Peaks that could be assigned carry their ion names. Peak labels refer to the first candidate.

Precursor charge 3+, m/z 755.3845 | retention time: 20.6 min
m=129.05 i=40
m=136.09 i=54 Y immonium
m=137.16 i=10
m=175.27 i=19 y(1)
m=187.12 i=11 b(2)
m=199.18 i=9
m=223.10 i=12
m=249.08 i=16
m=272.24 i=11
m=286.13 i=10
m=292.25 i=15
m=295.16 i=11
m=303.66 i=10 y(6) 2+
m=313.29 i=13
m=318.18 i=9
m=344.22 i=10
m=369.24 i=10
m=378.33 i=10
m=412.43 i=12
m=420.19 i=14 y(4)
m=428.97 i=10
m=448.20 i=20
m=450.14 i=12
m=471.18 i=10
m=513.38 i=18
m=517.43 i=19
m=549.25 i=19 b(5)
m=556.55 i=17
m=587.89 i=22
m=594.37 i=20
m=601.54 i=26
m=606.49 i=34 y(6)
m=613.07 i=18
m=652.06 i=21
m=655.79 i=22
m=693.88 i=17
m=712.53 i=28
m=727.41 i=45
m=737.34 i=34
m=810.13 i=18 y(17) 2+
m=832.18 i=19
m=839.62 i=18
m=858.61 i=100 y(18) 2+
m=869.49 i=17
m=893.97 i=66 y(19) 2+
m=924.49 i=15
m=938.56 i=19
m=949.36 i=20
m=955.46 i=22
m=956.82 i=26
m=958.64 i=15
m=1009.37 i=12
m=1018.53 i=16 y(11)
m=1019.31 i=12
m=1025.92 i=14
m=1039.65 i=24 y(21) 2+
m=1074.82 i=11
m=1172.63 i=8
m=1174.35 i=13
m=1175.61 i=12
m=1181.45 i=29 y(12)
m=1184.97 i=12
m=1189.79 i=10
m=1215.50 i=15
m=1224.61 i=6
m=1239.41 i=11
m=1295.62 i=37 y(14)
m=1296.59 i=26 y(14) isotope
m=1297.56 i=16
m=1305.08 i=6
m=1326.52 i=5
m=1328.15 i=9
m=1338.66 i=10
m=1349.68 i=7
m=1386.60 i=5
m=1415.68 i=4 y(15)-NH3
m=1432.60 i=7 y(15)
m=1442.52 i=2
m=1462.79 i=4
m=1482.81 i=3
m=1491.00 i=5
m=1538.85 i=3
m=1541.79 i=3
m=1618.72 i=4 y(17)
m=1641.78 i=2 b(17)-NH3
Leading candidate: VSYKAPSVHGGYGGQGISVSSAR
Confidence: 99%
Modified residues: none
Formula: C98H154N30O32
Calculated monoisotopic mass: 2263.1345 Da
Error: -1.3 ppm
Observed mass: 2263.132 Da

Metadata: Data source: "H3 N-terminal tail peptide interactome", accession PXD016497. The sample under study is from Xenopus laevis. Conditions of this sample: material: egg extract; extract: biotinylated H3.3 N-terminal tail peptide pull-down, streptavidin beads. Protease for the digest: trypsin. Instrument used: Orbitrap Fusion. Fragmentation used: HCD. Fragment tolerance: 0.5 m/z.